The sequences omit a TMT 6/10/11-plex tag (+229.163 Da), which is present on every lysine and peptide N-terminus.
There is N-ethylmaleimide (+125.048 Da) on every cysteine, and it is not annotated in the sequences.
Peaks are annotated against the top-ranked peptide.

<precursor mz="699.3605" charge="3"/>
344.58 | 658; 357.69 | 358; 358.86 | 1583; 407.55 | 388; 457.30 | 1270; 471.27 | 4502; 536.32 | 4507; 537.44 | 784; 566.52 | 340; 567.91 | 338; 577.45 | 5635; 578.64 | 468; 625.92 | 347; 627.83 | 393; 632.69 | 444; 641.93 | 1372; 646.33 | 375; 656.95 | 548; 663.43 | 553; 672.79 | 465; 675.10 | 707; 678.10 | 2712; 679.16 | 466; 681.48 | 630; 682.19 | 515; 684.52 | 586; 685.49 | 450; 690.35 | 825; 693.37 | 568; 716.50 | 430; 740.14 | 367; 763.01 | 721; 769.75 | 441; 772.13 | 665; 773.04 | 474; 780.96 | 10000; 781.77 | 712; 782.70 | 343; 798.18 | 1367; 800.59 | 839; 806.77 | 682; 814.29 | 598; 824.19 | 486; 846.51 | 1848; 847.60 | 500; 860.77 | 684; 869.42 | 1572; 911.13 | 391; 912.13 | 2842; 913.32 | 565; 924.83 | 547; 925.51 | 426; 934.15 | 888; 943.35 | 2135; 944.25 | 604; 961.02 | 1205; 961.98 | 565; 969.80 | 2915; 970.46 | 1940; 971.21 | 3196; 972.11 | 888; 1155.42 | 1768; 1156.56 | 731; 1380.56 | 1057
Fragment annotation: 780.96 b9 2+; 577.45 b6 2+; 536.32 y4; 471.27 b4 2+; 912.13 b11 2+; 943.35 y7; 846.51 b10 2+; 1155.42 y9; 358.86 b2 2+; 869.42 y12 2+; 641.93 b7 2+; 1380.56 y11; 537.44 y4 M+1; 1156.56 y9 M+1; 944.25 y7 M+1; 814.29 y6; 716.50 b2
Top candidate: EKPQPDEYDMMVR
How sure: 0.99
Modifications: only the fixed ones; Mass error: +5.4 ppm; Explained intensity: 54%; Bonds covered: 8 of 12; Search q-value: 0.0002; Protein: Nucleolar protein 14 (Nop14, Q8R3N1); Residues: 244-256; Species: Mus musculus; Order not fixed by the main ion series: P3-Q4, P5-D6, Y8-D9, V12-R13

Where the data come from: The sample originates from Mus musculus. The peptides come from proteins digested with trypsin. Instrument: LTQ Orbitrap Velos, CID. Fragment masses are of low resolution, good to about 0.5 m/z.